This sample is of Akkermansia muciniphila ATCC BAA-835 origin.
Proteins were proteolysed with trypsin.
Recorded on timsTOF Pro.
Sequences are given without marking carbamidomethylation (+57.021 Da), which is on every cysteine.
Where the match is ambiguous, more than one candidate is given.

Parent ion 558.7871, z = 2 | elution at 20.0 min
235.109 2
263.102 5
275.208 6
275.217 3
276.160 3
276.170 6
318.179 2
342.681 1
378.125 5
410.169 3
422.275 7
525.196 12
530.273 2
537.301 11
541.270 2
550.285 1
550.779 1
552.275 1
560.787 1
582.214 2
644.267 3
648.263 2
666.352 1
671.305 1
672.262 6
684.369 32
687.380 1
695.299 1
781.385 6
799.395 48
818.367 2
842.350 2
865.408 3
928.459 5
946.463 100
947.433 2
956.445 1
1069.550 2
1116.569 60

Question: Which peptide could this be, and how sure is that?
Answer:
1. GIFDFDFKK | 99%

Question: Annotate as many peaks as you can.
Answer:
235.109  int(FD-CO)
263.102  int(FD)
275.208  y2
276.170  int(FK)
318.179  b3
378.125  int(DFD)
410.169  int(FDF)
422.275  y3
525.196  int(FDFD)
530.273  y8++
537.301  y4
666.352  y5-H2O
684.369  y5
695.299  b6
781.385  y6-H2O
799.395  y6
928.459  y7-H2O
946.463  y7
1116.569  precursor

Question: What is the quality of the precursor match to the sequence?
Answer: Error in ppm: -4.9 (calculated m/z 558.7898).